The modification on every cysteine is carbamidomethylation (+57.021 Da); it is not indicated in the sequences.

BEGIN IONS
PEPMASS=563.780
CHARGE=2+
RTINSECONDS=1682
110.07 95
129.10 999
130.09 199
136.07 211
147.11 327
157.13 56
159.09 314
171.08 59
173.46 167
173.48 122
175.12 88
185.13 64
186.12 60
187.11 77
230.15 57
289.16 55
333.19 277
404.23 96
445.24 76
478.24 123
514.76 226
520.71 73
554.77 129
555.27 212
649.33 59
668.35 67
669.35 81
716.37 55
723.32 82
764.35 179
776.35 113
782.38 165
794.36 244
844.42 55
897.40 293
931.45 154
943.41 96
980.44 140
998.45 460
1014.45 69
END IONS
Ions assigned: 147.11 y1 +K | 333.19 y2 +W | 404.23 y3 +A | 782.38 y7 | 897.40 y8 +D | 998.45 y9 +T | 230.15 b2 +KT | 794.36 b8 | 980.44 b9 +W | 129.10 y1-H2O | 130.09 y1-NH3 | 776.35 b8-H2O | 554.77 p-H2O^2 | 555.27 p-NH3^2 | 136.07 imm(Y) | 159.09 imm(W)
Sequence: KTDGSYAAWK
Match confidence: firm
Other candidates: none in contention
Mods: none | Molecular formula: C51H75N13O16 | Calculated mass: 1125.5455 Da | Explained intensity: 65% | Precursor neutral mass: 1125.545 Da | Order taken from the database: G4-A7

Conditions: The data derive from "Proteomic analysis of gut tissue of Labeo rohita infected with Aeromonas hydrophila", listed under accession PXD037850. The sample was obtained from Labeo rohita. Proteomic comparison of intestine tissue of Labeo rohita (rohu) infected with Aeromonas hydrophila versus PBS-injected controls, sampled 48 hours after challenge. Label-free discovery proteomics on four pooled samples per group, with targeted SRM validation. Recorded for this sample: material: intestine tissue; treatment: vehicle (PBS injection); time: 48 hours post infection. Protein cleavage by trypsin. Acquisition details: instrument Orbitrap Fusion, fragmentation HCD.